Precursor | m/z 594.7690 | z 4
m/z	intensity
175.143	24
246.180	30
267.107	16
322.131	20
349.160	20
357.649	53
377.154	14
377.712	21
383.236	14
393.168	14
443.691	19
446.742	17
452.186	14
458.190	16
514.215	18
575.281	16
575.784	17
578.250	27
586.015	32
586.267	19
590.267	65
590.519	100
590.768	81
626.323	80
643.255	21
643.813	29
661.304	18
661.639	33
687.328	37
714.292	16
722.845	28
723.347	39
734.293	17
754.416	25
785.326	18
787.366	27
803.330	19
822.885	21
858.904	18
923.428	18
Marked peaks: none made
Matches: unknown

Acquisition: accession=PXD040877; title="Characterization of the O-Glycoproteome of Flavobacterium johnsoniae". The sample was sourced from Flavobacterium johnsoniae UW101. The protease here was trypsin. Spectrometer: Orbitrap Fusion Lumos.